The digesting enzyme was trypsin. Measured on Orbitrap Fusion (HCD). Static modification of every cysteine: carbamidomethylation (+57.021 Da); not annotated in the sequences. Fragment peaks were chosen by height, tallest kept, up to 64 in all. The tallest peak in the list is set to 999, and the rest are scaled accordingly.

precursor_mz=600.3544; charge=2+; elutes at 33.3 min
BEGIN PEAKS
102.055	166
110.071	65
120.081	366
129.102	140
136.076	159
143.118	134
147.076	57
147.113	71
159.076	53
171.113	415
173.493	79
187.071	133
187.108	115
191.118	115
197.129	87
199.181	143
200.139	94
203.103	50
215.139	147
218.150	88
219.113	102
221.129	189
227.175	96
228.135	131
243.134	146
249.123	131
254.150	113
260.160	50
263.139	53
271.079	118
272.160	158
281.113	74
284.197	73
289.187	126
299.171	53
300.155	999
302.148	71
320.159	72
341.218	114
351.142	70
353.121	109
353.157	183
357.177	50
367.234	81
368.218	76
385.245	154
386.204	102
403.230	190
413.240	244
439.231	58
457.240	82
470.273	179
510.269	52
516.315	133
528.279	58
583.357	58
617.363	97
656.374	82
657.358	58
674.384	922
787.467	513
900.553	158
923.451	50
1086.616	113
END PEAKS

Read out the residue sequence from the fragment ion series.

The precursor ion (m/z 600.3544, charge 2+) has a neutral mass of 1198.694 Da.

From a start of water plus a proton (19.018), the y ions read from the C-terminal end:
y1 147.113: +128.095 = K
y2 218.150: +71.037 = A
y3 289.187: +71.037 = A
y4 403.230: +114.043 = N
y5 516.315: +113.085 = L/I
y6 617.363: +101.048 = T
y7 674.384: +57.021 = G
y8 787.467: +113.083 = L/I
y9 900.553: +113.086 = L/I
y 1086.616: +186.063 = possibly W, or A + D, or E + G (order not shown)
From the final y ion to the full peptide (MH+): 113.09 = L/I

b series, read from the N-terminus, starting from a proton (1.007):
b2 171.113: +170.106 = possibly A + V, or G + L/I (order not shown)
b3 300.155: +129.042 = E
b4 413.240: +113.085 = L/I

b 171.113 plus y 1086.616 differs from the neutral mass plus two protons by 57.02 = G

The sequence assigned to this spectrum is LGELIGTLNAAK, and its computed mass is 1198.692 Da. Note that the steps do not separate L from I.

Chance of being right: 99%
Matched peaks:
147.113: y1
218.150: y2
289.187: y3
403.230: y4
516.315: y5
617.363: y6
674.384: y7
787.467: y8
900.553: y9
1086.616: y11
171.113: b2
300.155: b3
413.240: b4
129.102: y1-H2O
200.139: y2-H2O
386.204: y4-NH3
656.374: y7-H2O
657.358: y7-NH3
143.118: a2
272.160: a3
385.245: a4
159.076: GT internal
187.071: GE internal
197.129: TL-H2O internal
199.181: LI-CO internal
215.139: TL internal
227.175: LI internal
228.135: LN internal
243.134: EL internal
284.197: LIG internal
299.171: LNA internal
102.055: E immonium